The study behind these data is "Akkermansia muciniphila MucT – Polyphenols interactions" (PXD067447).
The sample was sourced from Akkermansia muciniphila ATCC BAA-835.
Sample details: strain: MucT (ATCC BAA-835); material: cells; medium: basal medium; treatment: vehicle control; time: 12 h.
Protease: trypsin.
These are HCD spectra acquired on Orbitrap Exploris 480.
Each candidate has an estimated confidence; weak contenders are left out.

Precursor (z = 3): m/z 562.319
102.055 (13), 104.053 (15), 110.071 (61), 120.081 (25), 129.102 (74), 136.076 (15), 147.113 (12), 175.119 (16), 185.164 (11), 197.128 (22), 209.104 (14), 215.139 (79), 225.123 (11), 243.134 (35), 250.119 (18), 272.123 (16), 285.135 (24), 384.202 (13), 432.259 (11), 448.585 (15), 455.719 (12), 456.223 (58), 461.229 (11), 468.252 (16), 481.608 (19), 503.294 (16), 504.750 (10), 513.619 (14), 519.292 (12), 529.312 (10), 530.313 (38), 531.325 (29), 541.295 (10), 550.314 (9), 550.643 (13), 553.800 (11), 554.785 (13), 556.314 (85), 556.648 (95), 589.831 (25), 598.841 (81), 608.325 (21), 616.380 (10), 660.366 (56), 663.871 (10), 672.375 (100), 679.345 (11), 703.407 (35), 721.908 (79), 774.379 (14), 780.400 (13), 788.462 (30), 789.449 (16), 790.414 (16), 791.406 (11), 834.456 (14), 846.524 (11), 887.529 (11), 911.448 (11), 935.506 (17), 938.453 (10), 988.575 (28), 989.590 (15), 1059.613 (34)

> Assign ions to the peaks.
147.11 [y1 +K], 432.26 [y3 +RE], 531.33 [y4 +V], 660.37 [y5 +E], 788.46 [y6 +K], 887.53 [y7 +V], 988.58 [y8 +T], 1059.61 [y9 +A], 530.31 [y9++], 598.84 [y10++ +H], 672.38 [y11++ +F], 448.59 [y11+++], 721.91 [y12++ +V], 481.61 [y12+++], 243.13 [b2 +EL], 129.10 [y1-H2O], 589.83 [y10-H2O++], 225.12 [b2-H2O], 608.33 [b5-H2O], 780.40 [b7-H2O], 102.06 [a1], 215.14 [a2], 556.31 [prec-H2O+++], 556.65 [prec-NH3+++], 209.10 [HA internal], 285.14 [FH internal], 384.20 [VFH internal], 110.07 [imm H], 120.08 [imm F]

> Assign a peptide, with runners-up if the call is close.
ELVFHATVKEVREK (0.99)